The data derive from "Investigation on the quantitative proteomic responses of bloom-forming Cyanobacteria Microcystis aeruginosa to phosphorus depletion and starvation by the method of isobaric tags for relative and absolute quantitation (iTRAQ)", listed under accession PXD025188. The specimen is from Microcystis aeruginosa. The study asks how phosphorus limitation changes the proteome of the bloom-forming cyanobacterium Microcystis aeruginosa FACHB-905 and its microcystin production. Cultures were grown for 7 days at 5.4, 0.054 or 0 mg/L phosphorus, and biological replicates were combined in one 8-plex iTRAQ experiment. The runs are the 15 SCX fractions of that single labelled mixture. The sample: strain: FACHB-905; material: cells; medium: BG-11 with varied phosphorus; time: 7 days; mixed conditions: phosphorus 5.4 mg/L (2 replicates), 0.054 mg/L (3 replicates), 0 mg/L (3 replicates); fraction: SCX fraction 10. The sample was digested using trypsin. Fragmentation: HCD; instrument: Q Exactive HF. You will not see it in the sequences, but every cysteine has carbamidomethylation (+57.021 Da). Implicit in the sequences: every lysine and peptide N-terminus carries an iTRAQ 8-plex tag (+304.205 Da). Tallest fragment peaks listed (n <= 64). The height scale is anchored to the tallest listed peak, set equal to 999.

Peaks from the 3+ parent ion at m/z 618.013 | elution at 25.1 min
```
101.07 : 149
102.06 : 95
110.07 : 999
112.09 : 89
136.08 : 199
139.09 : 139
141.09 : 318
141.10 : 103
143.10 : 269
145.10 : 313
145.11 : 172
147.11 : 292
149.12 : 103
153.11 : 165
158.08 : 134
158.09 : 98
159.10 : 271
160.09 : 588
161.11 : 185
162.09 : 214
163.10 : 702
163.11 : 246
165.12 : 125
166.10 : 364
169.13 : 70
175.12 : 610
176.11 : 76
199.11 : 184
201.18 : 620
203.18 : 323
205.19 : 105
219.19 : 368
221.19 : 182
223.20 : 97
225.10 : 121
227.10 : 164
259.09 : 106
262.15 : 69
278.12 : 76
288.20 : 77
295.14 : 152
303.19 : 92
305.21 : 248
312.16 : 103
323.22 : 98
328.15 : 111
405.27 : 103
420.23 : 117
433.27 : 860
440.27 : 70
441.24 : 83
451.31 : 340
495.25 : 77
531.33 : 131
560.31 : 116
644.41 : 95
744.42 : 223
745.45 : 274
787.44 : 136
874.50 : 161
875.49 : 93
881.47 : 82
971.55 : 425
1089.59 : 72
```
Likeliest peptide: QPVDHPETLATAIR
Assignment confidence: 0.99
Could also be: -
PTMs: only the fixed ones; Molecular formula: C74[13C]7H134N23[15N]O25; Bonds covered: 9 of 13; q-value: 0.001; Protein: Threonine synthase (thrC, B0JJ51); Organism: Microcystis aeruginosa; Observed mass: 1851.017 Da; Stretches of unproven order: P2-D4, A10-A12
Matched peaks:
imm. Q 101.07
imm. E 102.06
imm. H 110.07
imm. R-NH3 112.09
y1-NH3 158.09
y1 175.12
y2 288.20
internal-PVD 312.16
internal-PET 328.15
a1 405.27
b1 433.27
b5++ 441.24
y5 531.33
y6 644.41
b4 744.42
y7 745.45
y8 874.50
b5 881.47
y9 971.55